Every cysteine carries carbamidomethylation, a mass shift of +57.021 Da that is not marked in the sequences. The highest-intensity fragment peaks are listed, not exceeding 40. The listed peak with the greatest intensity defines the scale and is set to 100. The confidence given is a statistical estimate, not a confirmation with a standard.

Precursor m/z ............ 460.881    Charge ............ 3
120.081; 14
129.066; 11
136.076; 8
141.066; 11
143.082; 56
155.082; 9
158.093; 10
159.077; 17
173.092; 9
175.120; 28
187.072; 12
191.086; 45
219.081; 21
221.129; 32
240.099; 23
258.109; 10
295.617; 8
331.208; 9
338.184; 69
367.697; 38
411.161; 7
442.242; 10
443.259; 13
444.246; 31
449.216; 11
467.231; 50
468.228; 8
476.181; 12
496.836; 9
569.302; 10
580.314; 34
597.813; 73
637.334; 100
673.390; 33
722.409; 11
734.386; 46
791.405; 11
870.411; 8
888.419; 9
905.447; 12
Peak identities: y1 +R 175.120, y2 +Y 338.184, y3 +E 467.231, y4 +L 580.314, y5 +G 637.334, y6 +P 734.386, y6^2 367.697, y7 +G 791.405, y8 +N 905.447, b2 +SM 219.081, b4 +EQ 476.181, y1-NH3 158.093, y3-H2O 449.216, y8-NH3 888.419, a2 191.086, int(GP) 155.082, int(EQ-H2O) 240.099, int(EQ) 258.109, imm. Y 136.076
Candidates, best first:
#1 SMEQNGPGLEYR: 99%
Matched intensity: 58%; From protein: Neural cell adhesion molecule L1-like protein (CHL1, O00533); Protein's organism: Homo sapiens; Observed mass: 1379.621 Da; Order not fixed by the main ion series: S1-M2, E3-Q4

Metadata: The sample was prepared from Homo sapiens. The peptides come from proteins digested with trypsin. Note that fragmentation was by HCD.